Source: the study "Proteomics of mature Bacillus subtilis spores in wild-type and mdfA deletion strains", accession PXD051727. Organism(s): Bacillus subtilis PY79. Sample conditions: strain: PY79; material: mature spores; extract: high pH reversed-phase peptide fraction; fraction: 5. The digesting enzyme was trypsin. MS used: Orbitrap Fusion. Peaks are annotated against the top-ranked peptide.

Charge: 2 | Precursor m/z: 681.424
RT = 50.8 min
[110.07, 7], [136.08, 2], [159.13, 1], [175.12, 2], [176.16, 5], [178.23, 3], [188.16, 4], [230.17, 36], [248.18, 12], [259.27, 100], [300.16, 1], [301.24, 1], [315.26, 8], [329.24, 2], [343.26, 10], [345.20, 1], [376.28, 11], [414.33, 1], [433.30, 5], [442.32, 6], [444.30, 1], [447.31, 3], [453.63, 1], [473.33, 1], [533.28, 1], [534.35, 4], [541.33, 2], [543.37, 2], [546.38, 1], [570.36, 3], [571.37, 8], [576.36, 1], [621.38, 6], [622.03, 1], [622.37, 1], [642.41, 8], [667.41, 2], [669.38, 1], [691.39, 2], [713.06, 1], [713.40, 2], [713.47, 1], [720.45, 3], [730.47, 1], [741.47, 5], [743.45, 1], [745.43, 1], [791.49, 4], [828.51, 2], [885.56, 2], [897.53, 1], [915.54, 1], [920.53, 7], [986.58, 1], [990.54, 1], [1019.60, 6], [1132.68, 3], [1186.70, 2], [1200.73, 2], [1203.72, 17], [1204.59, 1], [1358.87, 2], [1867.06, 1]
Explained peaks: {"376.28": "y1", "447.31": "y2", "534.35": "y3", "621.38": "y4", "720.45": "y5", "791.49": "y6", "920.53": "y7", "1019.60": "y8", "343.26": "b1", "442.32": "b2", "571.37": "b3", "642.41": "b4", "741.47": "b5", "828.51": "b6", "915.54": "b7", "986.58": "b8", "897.53": "b7-H2O", "315.26": "a1", "414.33": "a2", "543.37": "a3", "713.47": "a5", "300.16": "internal-VEA", "230.17": "cleaved tag"}
Top candidate: (tmt)-LVEAVSSAK(tmt) (high)
Intensity explained: 40%
Bond coverage: 8 of 8
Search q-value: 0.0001
From protein: Acetolactate synthase large subunit (ilvB, P37251)
Species: Bacillus subtilis
Residues whose order the peaks leave open: none